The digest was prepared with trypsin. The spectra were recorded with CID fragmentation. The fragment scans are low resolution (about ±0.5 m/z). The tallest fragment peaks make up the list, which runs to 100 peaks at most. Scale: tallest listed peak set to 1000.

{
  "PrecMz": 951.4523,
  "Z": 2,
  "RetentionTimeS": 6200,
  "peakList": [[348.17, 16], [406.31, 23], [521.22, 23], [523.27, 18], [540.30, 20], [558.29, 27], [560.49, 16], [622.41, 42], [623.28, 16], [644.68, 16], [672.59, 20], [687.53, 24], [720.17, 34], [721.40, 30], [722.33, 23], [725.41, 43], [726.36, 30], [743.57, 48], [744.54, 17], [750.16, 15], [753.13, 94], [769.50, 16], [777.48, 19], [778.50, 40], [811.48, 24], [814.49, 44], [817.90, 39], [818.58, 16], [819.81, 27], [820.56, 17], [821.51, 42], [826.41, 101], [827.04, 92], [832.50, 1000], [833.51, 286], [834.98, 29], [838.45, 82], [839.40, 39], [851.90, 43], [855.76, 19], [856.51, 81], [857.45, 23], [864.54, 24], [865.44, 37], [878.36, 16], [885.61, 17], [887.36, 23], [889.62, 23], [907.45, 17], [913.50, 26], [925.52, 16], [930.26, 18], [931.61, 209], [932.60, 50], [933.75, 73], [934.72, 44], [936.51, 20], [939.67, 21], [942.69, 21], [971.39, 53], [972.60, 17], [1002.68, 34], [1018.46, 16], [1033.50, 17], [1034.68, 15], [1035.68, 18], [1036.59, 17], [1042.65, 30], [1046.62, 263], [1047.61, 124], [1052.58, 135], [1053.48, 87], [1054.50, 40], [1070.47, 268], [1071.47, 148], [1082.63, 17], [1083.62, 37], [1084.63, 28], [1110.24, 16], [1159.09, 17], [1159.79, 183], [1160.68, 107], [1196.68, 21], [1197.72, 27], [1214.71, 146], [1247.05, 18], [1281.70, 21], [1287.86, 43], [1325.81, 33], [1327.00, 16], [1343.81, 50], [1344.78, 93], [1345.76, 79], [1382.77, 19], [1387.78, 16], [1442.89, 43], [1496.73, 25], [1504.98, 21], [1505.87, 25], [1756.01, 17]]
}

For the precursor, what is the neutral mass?
1900.890 Da, obtained as 2 × (m/z − 1.00728).

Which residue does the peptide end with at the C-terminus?
Lysine, i.e. K.

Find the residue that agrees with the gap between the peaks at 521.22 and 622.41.
Peak-to-peak difference 101.19; matches threonine (T), residue mass 101.05.

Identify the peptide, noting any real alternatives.
SYFC[Carbamidomethyl]GQLDVPLTDTGTK
Conf.: near certain

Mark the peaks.
m/z 406.31: y4+
m/z 521.22: y5+
m/z 558.29: b4+
m/z 622.41: y6+
m/z 623.28: y6+ iso1
m/z 725.41: b6-H2O+
m/z 753.13: y14++
m/z 814.49: y8-H2O+
m/z 826.41: y15++
m/z 832.50: y8+
m/z 833.51: y8+ iso1
m/z 838.45: b7-H2O+
m/z 856.51: b7+
m/z 857.45: b7+ iso1
m/z 913.50: y9-H2O+
m/z 931.61: y9+
m/z 932.60: y9+ iso1
m/z 942.69: prec-H2O++
m/z 971.39: b8+
m/z 1046.62: y10+
m/z 1047.61: y10+ iso1
m/z 1052.58: b9-H2O+
m/z 1070.47: b9+
m/z 1071.47: b9+ iso1
m/z 1159.79: y11+
m/z 1160.68: y11+ iso1
m/z 1287.86: y12+
m/z 1344.78: y13+
m/z 1345.76: y13+ iso1
m/z 1496.73: b13+
m/z 1504.98: y14+

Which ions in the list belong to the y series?
y4, y5, y6, y8, y9, y10, y11, y12, y13, y14 and y15.

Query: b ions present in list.
b4, b7, b8, b9 and b13.

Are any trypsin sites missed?
No site was missed.